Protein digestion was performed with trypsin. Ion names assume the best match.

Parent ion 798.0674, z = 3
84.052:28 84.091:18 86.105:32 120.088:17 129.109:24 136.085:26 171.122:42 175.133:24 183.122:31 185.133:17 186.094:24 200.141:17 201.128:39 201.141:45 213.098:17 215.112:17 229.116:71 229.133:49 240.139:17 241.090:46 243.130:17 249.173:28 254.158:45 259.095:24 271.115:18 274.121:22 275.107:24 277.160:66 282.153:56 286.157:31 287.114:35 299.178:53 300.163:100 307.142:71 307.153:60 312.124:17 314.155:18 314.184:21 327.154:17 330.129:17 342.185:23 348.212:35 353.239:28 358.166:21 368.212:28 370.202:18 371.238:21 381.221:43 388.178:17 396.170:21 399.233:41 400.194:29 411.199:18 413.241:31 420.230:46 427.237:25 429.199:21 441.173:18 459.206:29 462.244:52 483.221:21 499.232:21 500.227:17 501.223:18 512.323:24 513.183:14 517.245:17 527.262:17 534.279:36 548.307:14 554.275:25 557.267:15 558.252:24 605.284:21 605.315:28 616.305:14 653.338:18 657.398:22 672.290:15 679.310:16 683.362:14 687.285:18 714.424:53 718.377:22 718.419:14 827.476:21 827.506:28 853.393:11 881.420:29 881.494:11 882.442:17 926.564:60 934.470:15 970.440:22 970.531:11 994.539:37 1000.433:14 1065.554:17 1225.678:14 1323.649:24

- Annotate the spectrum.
  307.142 -> y2; 420.230 -> y3; 534.279 -> y4; 605.315 -> y5; 718.377 -> y6; 881.420 -> y7; 994.539 -> y8; 1065.554 -> y9; 1323.649 -> y11; 229.116 -> b2; 300.163 -> b3; 399.233 -> b4; 512.323 -> b5; 683.362 -> b8; 517.245 -> y4-NH3; 653.338 -> y11-H2O++; 282.153 -> b3-H2O; 381.221 -> b4-H2O; 201.128 -> a2; 330.129 -> int. EEA; 429.199 -> int. AVEE; 459.206 -> int. ANIC(cam)

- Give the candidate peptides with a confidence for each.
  {"EVAVLGGGDTAVEEAIYLANIC(cam)K": 0.99}